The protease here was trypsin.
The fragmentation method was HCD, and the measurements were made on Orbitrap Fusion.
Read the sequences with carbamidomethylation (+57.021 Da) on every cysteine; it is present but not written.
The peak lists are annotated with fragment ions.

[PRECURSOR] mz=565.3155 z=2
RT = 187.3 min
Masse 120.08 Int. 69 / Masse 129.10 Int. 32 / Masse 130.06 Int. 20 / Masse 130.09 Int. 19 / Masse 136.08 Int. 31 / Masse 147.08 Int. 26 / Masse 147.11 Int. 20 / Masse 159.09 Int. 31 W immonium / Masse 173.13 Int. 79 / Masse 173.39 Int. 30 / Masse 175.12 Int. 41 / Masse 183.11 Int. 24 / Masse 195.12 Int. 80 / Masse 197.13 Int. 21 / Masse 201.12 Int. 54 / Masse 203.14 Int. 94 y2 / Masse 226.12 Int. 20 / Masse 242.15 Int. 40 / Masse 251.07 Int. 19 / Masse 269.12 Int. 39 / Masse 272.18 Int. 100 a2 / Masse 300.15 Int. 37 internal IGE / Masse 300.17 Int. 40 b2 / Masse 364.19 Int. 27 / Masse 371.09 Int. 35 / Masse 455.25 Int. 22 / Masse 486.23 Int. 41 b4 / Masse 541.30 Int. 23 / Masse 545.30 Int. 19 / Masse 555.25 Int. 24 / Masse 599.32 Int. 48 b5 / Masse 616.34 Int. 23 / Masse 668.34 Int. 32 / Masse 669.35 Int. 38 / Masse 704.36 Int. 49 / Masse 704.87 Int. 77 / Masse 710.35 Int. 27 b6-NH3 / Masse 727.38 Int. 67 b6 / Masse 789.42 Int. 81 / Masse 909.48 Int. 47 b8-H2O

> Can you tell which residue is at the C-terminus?
A, alanine.

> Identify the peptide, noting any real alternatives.
- WIGELQLSIA - 99%

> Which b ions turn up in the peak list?
b2, b4, b5 and b6.

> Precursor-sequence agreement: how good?
Calculated m/z 565.3162 implies an error of -1.3 ppm.